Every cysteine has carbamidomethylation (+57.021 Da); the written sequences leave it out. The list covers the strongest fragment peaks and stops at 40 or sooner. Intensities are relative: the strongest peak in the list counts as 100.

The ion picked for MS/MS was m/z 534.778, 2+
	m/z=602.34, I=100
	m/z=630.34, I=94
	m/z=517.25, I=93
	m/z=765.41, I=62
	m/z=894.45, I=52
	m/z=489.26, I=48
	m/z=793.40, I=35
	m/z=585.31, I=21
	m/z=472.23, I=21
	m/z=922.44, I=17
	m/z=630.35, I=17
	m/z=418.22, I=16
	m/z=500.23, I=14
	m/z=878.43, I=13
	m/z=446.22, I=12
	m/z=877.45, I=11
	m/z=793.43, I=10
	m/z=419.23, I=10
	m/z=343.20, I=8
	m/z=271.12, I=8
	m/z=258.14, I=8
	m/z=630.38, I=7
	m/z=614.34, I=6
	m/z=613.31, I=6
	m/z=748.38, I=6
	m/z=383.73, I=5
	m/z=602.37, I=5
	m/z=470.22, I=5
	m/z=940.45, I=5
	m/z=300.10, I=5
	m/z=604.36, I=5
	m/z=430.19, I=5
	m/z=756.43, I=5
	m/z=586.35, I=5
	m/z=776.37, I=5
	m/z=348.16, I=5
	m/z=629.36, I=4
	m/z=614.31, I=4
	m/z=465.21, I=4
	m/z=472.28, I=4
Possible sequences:
- RMSAALYEK [confident]
Mods: none | Molecular formula: C46H77N13O14S | Calculated mass: 1067.5434 Da | Backbone bonds with an ion: 5 of 8 | Order not fixed by the main ion series: R1-A4
Fragment annotation:
	m/z=602.34, I=100 a6
	m/z=630.34, I=94 b6
	m/z=517.25, I=93 b5
	m/z=765.41, I=62 a7
	m/z=894.45, I=52 a8
	m/z=489.26, I=48 a5
	m/z=793.40, I=35 b7
	m/z=585.31, I=21 ?
	m/z=472.23, I=21 ?
	m/z=922.44, I=17 b8
	m/z=630.35, I=17 ?
	m/z=418.22, I=16 a4
	m/z=500.23, I=14 b5-NH3
	m/z=878.43, I=13 ?
	m/z=446.22, I=12 b4
	m/z=877.45, I=11 ?
	m/z=793.43, I=10 ?
	m/z=419.23, I=10 ?
	m/z=343.20, I=8 int SAAL
	m/z=271.12, I=8 b2-NH3
	m/z=258.14, I=8 y2-H2O
	m/z=630.38, I=7 ?
	m/z=614.34, I=6 ?
	m/z=613.31, I=6 b6-NH3
	m/z=748.38, I=6 ?
	m/z=383.73, I=5 ?
	m/z=602.37, I=5 ?
	m/z=470.22, I=5 ?
	m/z=940.45, I=5 ?
	m/z=300.10, I=5 ?
	m/z=604.36, I=5 ?
	m/z=430.19, I=5 ?
	m/z=756.43, I=5 ?
	m/z=586.35, I=5 ?
	m/z=776.37, I=5 b7-NH3
	m/z=348.16, I=5 ?
	m/z=629.36, I=4 ?
	m/z=614.31, I=4 ?
	m/z=465.21, I=4 ?
	m/z=472.28, I=4 ?

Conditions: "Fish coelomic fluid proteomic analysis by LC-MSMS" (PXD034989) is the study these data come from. Enzyme used for proteolysis: trypsin. For these measurements the instrument was timsTOF Pro.